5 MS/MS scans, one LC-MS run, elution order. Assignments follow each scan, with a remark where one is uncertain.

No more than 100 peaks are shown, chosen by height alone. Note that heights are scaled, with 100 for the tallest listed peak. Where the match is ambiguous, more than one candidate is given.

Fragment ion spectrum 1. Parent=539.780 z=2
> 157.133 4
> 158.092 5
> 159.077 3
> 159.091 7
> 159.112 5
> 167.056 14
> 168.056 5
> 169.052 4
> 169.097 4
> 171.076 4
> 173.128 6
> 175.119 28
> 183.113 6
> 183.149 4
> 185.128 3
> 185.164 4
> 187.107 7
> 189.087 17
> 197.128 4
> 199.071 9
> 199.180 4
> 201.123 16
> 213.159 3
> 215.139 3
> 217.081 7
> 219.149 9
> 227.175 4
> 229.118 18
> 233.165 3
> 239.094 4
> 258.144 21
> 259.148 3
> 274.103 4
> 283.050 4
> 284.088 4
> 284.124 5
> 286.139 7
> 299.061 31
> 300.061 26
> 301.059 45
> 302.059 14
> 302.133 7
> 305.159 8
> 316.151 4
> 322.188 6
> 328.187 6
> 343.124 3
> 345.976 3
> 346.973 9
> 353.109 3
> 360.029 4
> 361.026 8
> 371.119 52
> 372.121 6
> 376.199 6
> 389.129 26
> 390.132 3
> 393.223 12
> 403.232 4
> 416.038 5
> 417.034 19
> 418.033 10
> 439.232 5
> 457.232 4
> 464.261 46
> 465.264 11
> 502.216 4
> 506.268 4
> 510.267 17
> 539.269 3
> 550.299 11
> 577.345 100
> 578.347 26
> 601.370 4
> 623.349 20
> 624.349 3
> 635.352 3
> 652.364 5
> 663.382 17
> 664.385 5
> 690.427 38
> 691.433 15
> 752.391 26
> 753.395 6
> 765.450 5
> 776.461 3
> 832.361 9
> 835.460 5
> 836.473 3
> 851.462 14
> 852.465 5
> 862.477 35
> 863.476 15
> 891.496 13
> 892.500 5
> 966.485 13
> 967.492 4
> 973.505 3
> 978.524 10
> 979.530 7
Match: DTD[+57.0215]ILAAFR, probability 75%
Interpreted peaks:
* 157.133 = int(LA-CO)
* 158.092 = y1-NH3
* 175.119 = y1
* 185.128 = int(LA)
* 189.087 = a2
* 199.071 = b2-H2O
* 199.180 = int(IL-CO)
* 217.081 = b2
* 227.175 = int(IL)
* 258.144 = int(D[+57.0215]I-CO)
* 259.148 = int(D[+57.0215]I-CO) iso1
* 274.103 = int(TD[+57.0215])
* 286.139 = int(D[+57.0215]I)
* 305.159 = y2-NH3
* 322.188 = y2
* 371.119 = b3-H2O
* 372.121 = b3-H2O iso1
* 376.199 = y3-NH3
* 389.129 = b3
* 390.132 = b3 iso1
* 393.223 = y3
* 403.232 = int(LAAF)
* 464.261 = y4
* 465.264 = y4 iso1
* 502.216 = b4
* 577.345 = y5
* 578.347 = y5 iso1
* 690.427 = y6
* 691.433 = y6 iso1
* 862.477 = y7
* 863.476 = y7 iso1

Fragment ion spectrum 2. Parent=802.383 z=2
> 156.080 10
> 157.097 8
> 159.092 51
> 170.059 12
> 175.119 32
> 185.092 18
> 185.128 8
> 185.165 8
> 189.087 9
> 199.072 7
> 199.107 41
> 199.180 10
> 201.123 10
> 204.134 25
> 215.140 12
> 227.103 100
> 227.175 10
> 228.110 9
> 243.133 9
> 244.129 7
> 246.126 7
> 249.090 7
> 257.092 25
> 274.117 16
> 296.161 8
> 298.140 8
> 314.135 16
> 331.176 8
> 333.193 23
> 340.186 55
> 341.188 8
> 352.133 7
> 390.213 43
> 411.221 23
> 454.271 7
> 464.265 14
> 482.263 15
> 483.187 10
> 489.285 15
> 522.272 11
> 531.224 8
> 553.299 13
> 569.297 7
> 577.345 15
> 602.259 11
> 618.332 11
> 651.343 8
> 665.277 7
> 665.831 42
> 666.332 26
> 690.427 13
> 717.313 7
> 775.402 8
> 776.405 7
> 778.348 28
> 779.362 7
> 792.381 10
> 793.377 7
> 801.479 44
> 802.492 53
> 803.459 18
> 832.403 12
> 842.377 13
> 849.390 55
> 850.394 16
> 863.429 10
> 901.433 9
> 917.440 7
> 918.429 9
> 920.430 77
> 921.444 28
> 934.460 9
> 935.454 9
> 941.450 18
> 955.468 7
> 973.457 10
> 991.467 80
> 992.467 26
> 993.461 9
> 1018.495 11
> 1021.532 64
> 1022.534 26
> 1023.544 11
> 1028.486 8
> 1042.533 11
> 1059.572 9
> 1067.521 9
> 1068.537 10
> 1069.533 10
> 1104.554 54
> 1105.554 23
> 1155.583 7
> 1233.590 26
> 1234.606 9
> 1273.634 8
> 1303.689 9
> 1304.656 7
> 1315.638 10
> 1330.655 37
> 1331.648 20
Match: no peptide assigned

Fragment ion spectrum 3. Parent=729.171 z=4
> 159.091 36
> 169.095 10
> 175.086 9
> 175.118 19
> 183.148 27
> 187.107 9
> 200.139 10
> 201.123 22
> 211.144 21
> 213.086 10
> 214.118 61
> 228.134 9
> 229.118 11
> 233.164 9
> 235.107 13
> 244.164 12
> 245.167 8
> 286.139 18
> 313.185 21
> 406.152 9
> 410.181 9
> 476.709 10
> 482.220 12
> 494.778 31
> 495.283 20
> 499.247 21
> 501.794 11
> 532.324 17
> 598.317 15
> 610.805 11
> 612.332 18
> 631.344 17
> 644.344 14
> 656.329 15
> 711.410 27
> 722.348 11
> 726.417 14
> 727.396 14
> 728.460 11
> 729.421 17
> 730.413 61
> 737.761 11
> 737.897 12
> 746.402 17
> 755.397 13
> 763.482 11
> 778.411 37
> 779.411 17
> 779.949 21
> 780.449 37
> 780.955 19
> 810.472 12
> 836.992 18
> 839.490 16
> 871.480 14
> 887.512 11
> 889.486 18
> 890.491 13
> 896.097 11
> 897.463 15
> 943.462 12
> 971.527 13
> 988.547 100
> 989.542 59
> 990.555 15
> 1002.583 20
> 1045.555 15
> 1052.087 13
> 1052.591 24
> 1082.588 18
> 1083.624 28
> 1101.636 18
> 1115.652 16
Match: VNVADVIVPVVGGHAGITILPLFSQATPK selected as M+1, probability 90%
Interpreted peaks:
* 214.118 = b2
* 244.164 = y2
* 286.139 = int(VAD)
* 313.185 = b3
* 482.220 = b5-NH3
* 494.778 = y9^2+
* 495.283 = y9^2+ iso1
* 499.247 = b5
* 598.317 = b6
* 631.344 = y6
* 644.344 = int(PLFSQA)
* 711.410 = b7
* 778.411 = y7
* 779.411 = y7 iso1
* 810.472 = b8
* 971.527 = y9-NH3
* 988.547 = y9
* 989.542 = y9 iso1
* 1002.583 = b21-H2O^2+
* 1052.087 = y21^2+
* 1052.591 = y21^2+ iso1
* 1083.624 = y10-H2O
* 1101.636 = y10

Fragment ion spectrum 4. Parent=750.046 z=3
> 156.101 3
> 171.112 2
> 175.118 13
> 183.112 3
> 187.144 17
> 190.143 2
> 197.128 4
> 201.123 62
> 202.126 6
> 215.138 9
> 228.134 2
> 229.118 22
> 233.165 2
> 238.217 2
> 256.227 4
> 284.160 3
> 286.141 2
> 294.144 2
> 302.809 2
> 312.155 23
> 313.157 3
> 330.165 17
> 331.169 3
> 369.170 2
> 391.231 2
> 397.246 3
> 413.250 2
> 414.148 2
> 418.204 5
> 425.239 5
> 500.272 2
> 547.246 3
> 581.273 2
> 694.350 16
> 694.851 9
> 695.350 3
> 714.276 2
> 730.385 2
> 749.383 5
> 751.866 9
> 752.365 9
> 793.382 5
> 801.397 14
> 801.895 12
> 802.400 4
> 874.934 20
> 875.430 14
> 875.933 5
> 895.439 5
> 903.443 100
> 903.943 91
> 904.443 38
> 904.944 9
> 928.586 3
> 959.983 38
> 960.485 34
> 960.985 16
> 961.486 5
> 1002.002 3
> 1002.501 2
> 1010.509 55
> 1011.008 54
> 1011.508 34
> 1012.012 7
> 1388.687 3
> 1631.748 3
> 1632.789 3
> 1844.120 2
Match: DITLGFVDLLRD[-18.0106]DFVEQDR, probability 45% / DITLGFVDLLRDD[-18.0106]FVEQDR, probability 45%
The peaks do not settle the modification site.
Interpreted peaks for the leading candidate:
* 171.112 = int(LG)
* 175.118 = y1
* 187.144 = int(IT-CO)
* 197.128 = int(IT-H2O)
* 201.123 = a2
* 202.126 = a2 iso1
* 215.138 = int(IT)
* 229.118 = b2
* 312.155 = b3-H2O
* 313.157 = b3-H2O iso1
* 330.165 = b3
* 331.169 = b3 iso1
* 418.204 = y3
* 425.239 = b4-H2O
* 500.272 = b5
* 547.246 = y4
* 694.350 = y11^2+
* 694.851 = y11^2+ iso1
* 695.350 = y11^2+ iso2
* 751.866 = y12^2+
* 752.365 = y12^2+ iso1
* 793.382 = y6
* 801.397 = y13^2+
* 801.895 = y13^2+ iso1
* 802.400 = y13^2+ iso2
* 874.934 = y14^2+
* 875.430 = y14^2+ iso1
* 875.933 = y14^2+ iso2
* 903.443 = y15^2+
* 903.943 = y15^2+ iso1
* 904.443 = y15^2+ iso2
* 904.944 = y15^2+ iso3
* 959.983 = y16^2+
* 960.485 = y16^2+ iso1
* 960.985 = y16^2+ iso2
* 961.486 = y16^2+ iso3
* 1002.002 = y17-NH3^2+
* 1002.501 = y17-NH3^2+ iso1
* 1010.509 = y17^2+
* 1011.008 = y17^2+ iso1
* 1011.508 = y17^2+ iso2
* 1012.012 = y17^2+ iso3

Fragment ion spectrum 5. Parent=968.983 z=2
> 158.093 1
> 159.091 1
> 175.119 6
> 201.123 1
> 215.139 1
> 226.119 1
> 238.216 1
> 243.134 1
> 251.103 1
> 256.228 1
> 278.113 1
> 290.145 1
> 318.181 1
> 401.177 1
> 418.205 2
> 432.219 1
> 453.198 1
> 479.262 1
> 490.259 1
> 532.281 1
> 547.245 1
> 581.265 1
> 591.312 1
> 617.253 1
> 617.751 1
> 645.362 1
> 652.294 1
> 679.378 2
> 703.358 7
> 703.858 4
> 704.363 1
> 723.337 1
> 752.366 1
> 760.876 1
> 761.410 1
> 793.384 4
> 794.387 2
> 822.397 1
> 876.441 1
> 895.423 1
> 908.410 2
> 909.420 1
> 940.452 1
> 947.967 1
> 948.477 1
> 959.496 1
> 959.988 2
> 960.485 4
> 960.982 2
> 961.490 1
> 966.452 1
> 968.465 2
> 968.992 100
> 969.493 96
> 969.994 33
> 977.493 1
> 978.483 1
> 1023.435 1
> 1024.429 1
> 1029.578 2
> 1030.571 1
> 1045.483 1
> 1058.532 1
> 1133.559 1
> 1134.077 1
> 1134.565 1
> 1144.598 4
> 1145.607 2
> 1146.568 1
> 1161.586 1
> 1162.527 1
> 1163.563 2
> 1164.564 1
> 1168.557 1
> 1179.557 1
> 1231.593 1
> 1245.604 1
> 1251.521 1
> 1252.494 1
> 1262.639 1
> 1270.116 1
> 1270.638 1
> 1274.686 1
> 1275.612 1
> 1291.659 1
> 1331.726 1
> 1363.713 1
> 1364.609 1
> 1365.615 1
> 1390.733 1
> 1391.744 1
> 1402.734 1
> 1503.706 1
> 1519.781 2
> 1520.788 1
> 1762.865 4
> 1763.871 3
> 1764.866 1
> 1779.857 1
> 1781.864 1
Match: LGFVDLLRDDFVEQDR, probability 90%
Cleavage: one end was not made by the enzyme
Interpreted peaks:
* 158.093 = y1-NH3
* 175.119 = y1
* 290.145 = y2
* 318.181 = b3
* 401.177 = y3-NH3
* 418.205 = y3
* 532.281 = b5
* 547.245 = y4
* 581.265 = y9-H2O^2+
* 645.362 = b6
* 703.358 = y11^2+
* 703.858 = y11^2+ iso1
* 704.363 = y11^2+ iso2
* 760.876 = y12^2+
* 793.384 = y6
* 794.387 = y6 iso1
* 908.410 = y7
* 909.420 = y7 iso1
* 959.988 = precursor-H2O^2+
* 960.485 = precursor-NH3^2+
* 960.982 = precursor-NH3^2+ iso1
* 961.490 = precursor-NH3^2+ iso2
* 968.992 = precursor^2+
* 969.493 = precursor^2+ iso1
* 969.994 = precursor^2+ iso2
* 1023.435 = y8
* 1029.578 = b9
* 1144.598 = b10
* 1145.607 = b10 iso1
* 1291.659 = b11
* 1390.733 = b12
* 1391.744 = b12 iso1
* 1503.706 = y12-NH3
* 1519.781 = b13
* 1520.788 = b13 iso1
* 1762.865 = b15
* 1763.871 = b15 iso1
* 1764.866 = b15 iso2

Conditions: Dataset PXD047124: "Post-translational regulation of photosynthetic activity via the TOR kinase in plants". The sample analysed here came from Nicotiana benthamiana. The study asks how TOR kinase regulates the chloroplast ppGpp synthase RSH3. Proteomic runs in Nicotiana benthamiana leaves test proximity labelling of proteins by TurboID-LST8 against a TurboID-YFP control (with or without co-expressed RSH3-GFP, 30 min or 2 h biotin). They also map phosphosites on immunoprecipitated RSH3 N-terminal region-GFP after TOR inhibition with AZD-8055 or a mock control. Recorded for this sample: material: leaf; treatment: biotin labelling; time: 30 min; extract: streptavidin enrichment of biotinylated proteins. The proteins were cleaved with trypsin. Which instrument and fragmentation? Q Exactive and HCD.